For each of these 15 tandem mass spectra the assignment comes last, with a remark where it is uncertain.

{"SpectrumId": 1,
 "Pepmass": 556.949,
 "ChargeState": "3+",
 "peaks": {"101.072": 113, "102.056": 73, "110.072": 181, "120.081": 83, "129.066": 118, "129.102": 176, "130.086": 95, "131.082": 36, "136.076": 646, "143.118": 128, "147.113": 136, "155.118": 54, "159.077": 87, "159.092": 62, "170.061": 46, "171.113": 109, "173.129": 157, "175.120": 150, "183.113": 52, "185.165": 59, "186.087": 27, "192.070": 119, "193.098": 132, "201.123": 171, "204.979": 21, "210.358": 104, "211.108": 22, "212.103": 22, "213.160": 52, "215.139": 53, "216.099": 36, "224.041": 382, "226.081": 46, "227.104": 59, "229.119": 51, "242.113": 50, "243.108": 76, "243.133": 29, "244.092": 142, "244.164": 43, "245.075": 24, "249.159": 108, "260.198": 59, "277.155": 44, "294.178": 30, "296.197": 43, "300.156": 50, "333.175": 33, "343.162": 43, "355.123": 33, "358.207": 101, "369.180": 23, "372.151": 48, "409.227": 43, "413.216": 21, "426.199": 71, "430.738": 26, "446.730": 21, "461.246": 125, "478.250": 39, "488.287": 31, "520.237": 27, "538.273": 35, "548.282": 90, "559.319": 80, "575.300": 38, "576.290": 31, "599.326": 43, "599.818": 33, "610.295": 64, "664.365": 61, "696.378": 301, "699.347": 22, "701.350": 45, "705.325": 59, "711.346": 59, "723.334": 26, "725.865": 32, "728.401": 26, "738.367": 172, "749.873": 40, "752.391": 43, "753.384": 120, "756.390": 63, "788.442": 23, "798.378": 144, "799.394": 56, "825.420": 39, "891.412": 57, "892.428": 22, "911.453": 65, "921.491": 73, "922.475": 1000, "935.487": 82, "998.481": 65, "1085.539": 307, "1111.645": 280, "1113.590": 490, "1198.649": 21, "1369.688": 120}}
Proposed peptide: none found

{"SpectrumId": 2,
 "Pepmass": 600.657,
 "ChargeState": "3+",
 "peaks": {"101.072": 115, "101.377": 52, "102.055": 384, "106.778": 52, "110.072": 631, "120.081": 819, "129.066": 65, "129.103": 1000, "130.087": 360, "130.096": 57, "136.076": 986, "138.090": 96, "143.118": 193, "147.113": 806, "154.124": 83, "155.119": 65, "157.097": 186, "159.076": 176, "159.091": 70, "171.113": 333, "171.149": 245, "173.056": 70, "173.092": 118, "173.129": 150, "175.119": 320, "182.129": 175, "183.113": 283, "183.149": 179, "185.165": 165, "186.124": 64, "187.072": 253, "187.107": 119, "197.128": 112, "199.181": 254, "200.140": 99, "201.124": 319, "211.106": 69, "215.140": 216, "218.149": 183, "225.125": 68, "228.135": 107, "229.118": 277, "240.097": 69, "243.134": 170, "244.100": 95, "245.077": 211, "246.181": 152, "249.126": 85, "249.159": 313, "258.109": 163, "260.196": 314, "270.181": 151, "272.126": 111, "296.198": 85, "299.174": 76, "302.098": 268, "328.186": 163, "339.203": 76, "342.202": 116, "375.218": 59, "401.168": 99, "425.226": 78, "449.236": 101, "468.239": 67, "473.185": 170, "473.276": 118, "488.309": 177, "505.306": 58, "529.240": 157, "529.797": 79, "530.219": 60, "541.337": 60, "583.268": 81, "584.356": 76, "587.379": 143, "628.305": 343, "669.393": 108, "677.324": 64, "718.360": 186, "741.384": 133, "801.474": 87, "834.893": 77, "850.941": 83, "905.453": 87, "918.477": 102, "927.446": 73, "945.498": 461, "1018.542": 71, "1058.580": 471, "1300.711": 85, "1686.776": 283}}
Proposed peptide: NREEVLGEADVVLDIK via the M+1 peak
Confidence: high, 90%
Also possible: none close
Order not shown by the fragments: N1-E4, G7-E8, D10-V11
Fragment annotation:
- imm E, 102.055
- y1-H2O+, 129.103
- y1-NH3+, 130.087
- y1+, 147.113
- y2+, 260.196
- y3+, 375.218
- y4+, 488.309
- b4+, 529.240
- y10++, 529.797
- y5+, 587.379
- b5+, 628.305
- b6+, 741.384
- y7+, 801.474
- b8+, 927.446
- y10+, 1058.580

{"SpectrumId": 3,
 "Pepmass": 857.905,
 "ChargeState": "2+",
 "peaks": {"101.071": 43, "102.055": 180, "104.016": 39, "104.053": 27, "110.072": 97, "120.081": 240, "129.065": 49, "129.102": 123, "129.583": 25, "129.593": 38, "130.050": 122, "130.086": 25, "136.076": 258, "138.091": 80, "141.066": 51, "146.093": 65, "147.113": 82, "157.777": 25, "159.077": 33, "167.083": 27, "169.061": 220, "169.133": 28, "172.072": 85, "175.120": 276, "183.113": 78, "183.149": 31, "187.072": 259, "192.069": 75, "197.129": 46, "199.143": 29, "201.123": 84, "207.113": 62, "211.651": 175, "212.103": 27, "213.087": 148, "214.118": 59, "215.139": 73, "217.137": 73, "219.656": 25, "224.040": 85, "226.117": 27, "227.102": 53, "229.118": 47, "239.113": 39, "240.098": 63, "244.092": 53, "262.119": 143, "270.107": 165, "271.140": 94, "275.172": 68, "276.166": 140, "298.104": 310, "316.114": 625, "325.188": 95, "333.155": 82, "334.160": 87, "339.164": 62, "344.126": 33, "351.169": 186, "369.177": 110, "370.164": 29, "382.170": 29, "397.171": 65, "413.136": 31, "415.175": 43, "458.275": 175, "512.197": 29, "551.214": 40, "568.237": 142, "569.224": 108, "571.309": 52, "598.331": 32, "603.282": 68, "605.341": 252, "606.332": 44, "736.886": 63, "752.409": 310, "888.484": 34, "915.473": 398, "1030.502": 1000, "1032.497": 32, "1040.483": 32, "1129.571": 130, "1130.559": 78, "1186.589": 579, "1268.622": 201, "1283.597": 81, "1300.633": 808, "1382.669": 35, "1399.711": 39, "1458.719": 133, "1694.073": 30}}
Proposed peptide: no reliable match

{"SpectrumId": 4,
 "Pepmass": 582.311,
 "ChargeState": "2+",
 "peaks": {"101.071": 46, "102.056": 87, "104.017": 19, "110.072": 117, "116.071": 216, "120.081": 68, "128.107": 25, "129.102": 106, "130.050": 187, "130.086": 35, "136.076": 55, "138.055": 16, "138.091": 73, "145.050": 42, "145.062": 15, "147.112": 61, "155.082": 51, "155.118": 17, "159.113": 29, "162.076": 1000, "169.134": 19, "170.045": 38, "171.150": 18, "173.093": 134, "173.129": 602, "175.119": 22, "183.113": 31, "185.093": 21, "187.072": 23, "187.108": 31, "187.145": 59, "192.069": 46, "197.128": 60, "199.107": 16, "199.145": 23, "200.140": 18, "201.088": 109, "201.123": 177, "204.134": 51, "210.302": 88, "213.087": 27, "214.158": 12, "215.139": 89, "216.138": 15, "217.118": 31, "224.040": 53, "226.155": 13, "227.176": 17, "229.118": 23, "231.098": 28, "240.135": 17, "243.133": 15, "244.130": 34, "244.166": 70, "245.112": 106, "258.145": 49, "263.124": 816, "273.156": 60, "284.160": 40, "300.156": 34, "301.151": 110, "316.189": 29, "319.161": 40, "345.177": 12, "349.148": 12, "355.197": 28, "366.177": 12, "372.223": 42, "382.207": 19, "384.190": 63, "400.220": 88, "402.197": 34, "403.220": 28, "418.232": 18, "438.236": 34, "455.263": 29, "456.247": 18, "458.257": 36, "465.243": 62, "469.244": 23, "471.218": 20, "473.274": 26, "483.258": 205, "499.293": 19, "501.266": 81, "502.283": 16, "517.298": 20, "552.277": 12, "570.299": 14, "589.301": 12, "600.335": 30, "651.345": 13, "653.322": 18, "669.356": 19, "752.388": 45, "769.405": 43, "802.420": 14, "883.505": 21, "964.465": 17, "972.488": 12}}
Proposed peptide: no reliable match

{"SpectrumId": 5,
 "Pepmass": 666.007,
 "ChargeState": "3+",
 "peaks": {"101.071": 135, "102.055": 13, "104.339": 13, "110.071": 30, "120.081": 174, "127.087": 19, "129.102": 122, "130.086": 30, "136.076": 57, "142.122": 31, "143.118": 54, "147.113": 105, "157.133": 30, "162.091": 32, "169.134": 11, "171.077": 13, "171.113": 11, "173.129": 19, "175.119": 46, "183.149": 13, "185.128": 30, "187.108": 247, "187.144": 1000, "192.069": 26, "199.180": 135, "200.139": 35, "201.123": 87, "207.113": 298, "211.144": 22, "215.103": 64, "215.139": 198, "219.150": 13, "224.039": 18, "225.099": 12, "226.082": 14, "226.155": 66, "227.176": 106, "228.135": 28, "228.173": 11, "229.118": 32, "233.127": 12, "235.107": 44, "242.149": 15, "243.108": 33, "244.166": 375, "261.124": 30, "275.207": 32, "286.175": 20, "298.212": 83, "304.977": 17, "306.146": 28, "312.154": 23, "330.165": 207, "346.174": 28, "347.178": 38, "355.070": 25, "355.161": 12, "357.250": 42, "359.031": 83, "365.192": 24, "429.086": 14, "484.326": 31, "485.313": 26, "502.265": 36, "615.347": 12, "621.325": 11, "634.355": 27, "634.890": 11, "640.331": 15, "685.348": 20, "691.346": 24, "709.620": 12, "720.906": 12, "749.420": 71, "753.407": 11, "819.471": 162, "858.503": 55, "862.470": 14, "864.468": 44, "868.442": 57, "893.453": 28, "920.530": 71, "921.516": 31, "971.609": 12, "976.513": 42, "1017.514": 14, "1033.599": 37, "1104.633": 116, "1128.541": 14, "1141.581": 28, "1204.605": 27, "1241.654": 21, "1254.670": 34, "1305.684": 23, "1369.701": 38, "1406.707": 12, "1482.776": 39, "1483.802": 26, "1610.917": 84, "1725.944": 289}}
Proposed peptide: SFQNLTSELNDIMEVKK
Confidence: high, 90%
Also possible: none close
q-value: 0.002
Protein match: Uncharacterized HTH-type transcriptional regulator YwbI (ywbI, P39592)
Order not shown by the fragments: S1-F2, Q3-L5, S7-L9, D11-I12, M13-V15
Fragment annotation:
- imm Q, 101.071
- imm E, 102.055
- imm F, 120.081
- y1-H2O+, 129.102
- y1-NH3+, 130.086
- y1+, 147.113
- a2+, 207.113
- b2+, 235.107
- y2+, 275.207
- y3-NH3+, 357.250
- y4-H2O+, 485.313
- y5+, 634.355
- b6+, 691.346
- y7+, 862.470
- y8+, 976.513
- y11+, 1305.684
- y12+, 1406.707

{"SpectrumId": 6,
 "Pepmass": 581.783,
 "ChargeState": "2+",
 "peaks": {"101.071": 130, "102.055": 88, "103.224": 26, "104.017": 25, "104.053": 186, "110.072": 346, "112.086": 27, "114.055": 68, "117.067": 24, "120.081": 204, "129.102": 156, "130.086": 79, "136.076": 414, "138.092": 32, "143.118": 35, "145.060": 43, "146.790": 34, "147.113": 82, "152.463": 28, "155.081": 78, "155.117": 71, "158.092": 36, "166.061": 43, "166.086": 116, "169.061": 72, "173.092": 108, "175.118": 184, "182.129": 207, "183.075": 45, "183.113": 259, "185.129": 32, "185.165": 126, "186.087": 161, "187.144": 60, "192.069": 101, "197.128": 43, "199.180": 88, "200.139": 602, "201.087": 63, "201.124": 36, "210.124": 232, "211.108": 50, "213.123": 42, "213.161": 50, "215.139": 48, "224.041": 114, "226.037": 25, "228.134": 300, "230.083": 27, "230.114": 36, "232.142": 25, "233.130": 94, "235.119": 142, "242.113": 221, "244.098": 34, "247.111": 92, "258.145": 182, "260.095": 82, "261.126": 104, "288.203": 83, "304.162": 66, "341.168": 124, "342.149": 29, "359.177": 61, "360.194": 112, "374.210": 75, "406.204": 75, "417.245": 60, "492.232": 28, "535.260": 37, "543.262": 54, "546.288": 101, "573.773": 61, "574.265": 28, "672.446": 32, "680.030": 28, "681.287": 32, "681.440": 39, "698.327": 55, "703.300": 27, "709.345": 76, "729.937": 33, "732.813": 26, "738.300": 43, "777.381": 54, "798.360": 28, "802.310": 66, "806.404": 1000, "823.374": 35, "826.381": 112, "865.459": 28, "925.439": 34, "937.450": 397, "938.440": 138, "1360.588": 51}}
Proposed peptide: TVTDAELEER
Confidence: very low, 35%
Also possible: none close
Fragment annotation:
- imm E, 102.055
- imm R-NH3, 112.086
- y1-NH3+, 158.092
- y1+, 175.118
- b2-H2O+, 183.113
- b2+, 201.124
- y2+, 304.162
- y4+, 546.288

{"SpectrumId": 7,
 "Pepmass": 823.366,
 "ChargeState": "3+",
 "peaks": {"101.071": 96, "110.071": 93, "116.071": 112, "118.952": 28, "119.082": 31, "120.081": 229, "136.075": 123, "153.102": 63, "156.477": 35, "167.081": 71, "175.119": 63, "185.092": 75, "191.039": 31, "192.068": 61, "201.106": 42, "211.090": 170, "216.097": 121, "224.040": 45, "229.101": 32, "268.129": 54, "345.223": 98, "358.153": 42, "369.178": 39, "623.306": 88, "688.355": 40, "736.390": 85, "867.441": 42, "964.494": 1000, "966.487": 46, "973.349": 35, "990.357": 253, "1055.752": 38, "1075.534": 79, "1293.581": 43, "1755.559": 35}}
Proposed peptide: no peptide assigned

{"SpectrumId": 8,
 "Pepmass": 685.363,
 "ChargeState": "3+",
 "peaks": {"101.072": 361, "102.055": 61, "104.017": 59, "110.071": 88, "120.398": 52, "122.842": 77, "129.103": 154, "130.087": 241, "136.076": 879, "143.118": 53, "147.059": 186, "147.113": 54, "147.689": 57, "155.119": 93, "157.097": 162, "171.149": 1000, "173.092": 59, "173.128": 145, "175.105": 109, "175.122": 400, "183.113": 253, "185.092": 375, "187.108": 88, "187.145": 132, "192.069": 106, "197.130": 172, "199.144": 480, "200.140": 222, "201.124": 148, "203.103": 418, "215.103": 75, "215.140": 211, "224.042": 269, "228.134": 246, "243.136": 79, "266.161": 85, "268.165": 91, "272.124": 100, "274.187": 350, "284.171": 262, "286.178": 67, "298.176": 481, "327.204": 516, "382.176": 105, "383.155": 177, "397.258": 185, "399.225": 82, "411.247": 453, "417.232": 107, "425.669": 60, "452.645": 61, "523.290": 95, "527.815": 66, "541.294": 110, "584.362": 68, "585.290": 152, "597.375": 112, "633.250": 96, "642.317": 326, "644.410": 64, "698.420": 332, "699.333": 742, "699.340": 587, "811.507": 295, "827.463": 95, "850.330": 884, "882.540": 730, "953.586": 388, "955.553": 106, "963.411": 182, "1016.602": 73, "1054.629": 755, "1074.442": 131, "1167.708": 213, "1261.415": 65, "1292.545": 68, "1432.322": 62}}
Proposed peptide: no reliable match

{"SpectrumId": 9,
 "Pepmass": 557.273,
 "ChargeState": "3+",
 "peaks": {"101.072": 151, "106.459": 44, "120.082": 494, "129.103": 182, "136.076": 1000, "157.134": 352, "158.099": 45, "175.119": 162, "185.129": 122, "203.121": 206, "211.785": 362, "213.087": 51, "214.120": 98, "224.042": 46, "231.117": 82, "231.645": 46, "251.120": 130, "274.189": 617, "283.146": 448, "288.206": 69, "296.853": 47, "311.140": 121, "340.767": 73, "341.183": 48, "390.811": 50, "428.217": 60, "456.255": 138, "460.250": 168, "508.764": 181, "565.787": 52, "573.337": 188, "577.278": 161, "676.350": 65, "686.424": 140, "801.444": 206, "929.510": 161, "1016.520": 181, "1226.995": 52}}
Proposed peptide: no confident match

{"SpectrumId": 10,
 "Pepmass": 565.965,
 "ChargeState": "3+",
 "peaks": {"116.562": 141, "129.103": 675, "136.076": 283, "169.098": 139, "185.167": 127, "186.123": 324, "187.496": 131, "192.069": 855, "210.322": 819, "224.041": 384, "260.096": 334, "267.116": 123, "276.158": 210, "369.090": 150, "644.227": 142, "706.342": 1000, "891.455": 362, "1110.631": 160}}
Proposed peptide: KKWIVDQNGHVDEK
Confidence: low, 45%
Also possible: none close
Fragment annotation:
- b2++, 129.103
- y2+, 276.158

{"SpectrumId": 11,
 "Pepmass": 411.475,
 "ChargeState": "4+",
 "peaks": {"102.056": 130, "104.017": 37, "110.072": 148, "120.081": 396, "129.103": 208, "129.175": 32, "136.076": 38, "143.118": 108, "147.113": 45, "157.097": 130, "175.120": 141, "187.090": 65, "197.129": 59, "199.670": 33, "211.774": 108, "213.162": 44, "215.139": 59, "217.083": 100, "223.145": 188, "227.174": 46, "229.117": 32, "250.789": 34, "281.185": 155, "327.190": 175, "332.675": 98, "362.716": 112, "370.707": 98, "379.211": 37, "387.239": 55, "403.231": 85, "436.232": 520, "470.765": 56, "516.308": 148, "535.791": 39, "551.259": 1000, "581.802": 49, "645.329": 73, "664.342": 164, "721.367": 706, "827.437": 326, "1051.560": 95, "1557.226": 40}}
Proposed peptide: no reliable match

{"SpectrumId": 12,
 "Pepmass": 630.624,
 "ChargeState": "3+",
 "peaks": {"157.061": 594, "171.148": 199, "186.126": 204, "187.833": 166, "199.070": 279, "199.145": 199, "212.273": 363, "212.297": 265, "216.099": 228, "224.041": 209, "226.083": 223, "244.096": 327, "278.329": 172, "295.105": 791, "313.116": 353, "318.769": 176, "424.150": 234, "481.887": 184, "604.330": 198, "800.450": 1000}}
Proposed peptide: no reliable match

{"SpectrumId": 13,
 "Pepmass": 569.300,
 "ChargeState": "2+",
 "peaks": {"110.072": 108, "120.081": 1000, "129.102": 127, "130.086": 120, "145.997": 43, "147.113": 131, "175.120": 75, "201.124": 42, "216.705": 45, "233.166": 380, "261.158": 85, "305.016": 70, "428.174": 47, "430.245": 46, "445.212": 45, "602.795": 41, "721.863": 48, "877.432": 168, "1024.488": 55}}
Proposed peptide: no confident match

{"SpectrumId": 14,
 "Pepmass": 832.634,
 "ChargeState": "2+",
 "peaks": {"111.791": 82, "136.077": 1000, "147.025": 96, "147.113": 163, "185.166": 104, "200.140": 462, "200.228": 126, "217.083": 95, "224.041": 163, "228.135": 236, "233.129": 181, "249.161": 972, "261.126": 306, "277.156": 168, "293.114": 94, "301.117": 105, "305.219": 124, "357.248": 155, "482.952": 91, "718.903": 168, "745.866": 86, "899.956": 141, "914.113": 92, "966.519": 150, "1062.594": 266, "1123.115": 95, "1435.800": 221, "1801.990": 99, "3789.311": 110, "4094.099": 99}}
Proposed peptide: none found

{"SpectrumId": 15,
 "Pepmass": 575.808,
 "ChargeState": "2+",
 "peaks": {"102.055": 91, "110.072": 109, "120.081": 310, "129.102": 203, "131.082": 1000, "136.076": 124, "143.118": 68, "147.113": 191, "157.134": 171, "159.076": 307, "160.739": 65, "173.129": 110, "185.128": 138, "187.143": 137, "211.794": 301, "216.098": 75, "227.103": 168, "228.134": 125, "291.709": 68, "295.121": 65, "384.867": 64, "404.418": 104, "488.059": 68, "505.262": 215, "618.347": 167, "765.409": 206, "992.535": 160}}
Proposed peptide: not identified

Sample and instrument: Organism: Bacillus subtilis subsp. subtilis str. 168. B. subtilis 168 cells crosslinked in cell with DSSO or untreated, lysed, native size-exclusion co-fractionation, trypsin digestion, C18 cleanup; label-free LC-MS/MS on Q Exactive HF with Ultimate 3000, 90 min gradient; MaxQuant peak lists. Proteins were cut into peptides with trypsin.